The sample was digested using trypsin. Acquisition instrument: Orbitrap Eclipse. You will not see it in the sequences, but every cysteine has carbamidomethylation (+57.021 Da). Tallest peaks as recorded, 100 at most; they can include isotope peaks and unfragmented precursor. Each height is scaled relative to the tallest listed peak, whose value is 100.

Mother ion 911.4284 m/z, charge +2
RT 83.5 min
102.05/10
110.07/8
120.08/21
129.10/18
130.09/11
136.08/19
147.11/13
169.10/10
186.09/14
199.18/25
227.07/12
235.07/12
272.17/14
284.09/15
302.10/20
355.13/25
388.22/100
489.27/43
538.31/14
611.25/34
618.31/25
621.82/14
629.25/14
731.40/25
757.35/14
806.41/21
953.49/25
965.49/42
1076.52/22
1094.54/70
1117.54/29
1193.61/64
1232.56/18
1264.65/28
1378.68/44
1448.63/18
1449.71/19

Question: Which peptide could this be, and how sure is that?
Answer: EDGAANAVESFLETPGSK
Match probability: 0.99

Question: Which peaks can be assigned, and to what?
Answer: 388.22 (y4), 1094.54 (y10), 1193.61 (y11), 1378.68 (y13), 489.27 (y5), 965.49 (y9), 611.25 (b7-H2O), 1264.65 (y12), 618.31 (y6), 731.40 (y7), 355.13 (b4-H2O), 1076.52 (y10-H2O), 120.08 (F immonium), 302.10 (b3), 1449.71 (y14), 129.10 (y1-H2O), 284.09 (b3-H2O), 629.25 (b7), 186.09 (internal AN), 147.11 (y1), 227.07 (b2-H2O), 130.09 (y1-NH3), 102.05 (a1)

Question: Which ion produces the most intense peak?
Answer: m/z 388.22, ion y4, the last 4 residues (PGSK), charge 1+.